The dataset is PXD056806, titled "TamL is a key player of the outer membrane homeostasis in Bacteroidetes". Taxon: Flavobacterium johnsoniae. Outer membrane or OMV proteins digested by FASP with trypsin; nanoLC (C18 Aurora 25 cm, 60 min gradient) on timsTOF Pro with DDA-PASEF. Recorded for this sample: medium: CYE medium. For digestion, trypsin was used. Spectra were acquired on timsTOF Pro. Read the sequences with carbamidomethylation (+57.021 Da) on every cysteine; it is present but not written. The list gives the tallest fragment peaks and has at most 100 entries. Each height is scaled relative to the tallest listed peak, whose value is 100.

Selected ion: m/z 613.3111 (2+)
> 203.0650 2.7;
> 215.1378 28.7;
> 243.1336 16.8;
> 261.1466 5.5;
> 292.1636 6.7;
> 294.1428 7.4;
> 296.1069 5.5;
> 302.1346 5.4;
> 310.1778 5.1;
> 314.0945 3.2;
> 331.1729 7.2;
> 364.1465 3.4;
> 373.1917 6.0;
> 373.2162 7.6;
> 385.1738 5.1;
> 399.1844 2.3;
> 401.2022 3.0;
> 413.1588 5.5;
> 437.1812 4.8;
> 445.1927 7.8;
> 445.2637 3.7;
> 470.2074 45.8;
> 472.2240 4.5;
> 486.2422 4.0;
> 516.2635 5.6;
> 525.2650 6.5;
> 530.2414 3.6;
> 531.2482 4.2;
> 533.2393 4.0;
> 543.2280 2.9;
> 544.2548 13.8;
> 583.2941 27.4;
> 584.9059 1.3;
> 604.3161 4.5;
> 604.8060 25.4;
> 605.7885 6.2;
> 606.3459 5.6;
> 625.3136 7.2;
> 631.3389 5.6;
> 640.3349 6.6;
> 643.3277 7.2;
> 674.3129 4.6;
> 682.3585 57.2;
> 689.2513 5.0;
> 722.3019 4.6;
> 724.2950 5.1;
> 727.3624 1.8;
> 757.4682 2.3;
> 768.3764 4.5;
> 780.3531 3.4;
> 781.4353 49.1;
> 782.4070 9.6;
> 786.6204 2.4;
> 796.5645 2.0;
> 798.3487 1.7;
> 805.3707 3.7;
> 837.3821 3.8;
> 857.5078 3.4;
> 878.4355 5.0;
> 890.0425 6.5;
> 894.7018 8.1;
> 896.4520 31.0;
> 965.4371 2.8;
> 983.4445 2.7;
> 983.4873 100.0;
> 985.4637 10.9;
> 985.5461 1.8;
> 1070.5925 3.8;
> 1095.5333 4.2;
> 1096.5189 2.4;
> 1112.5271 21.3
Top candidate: LESDVVICYK [0.99]
Mods: only the fixed ones
Intensity explained: 65%
Cleavages seen: 8 of 9
Precursor neutral mass: 1224.608 Da
Termini: one end was not made by the enzyme
Order not fixed by the main ion series: Y9-K10
Explained peaks: 983.4873 -> y8, 682.3585 -> y5, 781.4353 -> y6, 470.2074 -> y3, 896.4520 -> y7, 215.1378 -> a2, 583.2941 -> y4, 1112.5271 -> y9, 243.1336 -> b2, 544.2548 -> b5, 445.1927 -> b4, 625.3136 -> b6-H2O, 643.3277 -> b6, 292.1636 -> y2-H2O, 373.1917 -> int(VIC), 516.2635 -> a5, 302.1346 -> int(SDV), 310.1778 -> y2, 878.4355 -> y7-H2O, 401.2022 -> int(SDVV), 203.0650 -> int(SD)